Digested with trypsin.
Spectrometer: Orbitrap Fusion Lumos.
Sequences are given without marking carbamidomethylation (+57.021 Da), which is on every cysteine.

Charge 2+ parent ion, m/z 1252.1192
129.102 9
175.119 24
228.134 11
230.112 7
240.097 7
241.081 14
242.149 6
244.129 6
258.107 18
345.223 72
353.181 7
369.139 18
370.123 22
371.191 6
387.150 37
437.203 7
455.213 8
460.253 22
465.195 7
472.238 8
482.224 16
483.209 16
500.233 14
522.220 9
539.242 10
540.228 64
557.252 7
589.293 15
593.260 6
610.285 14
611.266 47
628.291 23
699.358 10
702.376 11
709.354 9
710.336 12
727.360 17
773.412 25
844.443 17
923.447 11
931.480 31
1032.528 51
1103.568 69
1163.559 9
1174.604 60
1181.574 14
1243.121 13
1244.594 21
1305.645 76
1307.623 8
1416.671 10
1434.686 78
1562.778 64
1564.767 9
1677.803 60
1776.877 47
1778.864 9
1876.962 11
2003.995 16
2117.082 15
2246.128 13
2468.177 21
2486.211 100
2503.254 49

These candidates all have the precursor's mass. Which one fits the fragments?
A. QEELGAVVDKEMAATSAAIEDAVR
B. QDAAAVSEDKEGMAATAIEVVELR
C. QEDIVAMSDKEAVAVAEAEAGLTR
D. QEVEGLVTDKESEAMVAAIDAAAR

Answer A: QEELGAVVDKEMAATSAAIEDAVR. Matched b and y fragment ions: 25 for A, 1 for B, 4 for C and 3 for D.

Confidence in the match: 0.99
Peaks accounted for: y1 = 175.12 | y3 = 345.22 | y4 = 460.25 | y5 = 589.29 | y6 = 702.38 | y7 = 773.41 | y8 = 844.44 | y9 = 931.48 | y10 = 1032.53 | y11 = 1103.57 | y12 = 1174.60 | y13 = 1305.65 | y14 = 1434.69 | y15 = 1562.78 | y16 = 1677.80 | y17 = 1776.88 | y20 = 2004.00 | y21 = 2117.08 | y22 = 2246.13 | b2 = 258.11 | b3 = 387.15 | b4 = 500.23 | b5 = 557.25 | b6 = 628.29 | b7 = 727.36 | y14-H2O = 1416.67 | b2-H2O = 240.10 | b2-NH3 = 241.08 | b3-H2O = 369.14 | b3-NH3 = 370.12 | b4-H2O = 482.22 | b4-NH3 = 483.21 | b5-H2O = 539.24 | b5-NH3 = 540.23 | b6-H2O = 610.29 | b6-NH3 = 611.27 | b7-H2O = 709.35 | b7-NH3 = 710.34 | b9-H2O = 923.45 | b11-NH3 = 1181.57 | a2 = 230.11 | a4 = 472.24 | prec-H2O^2+ = 1243.12 | internal GAV = 228.13 | internal LGA = 242.15 | internal DK = 244.13 | internal ELGA = 371.19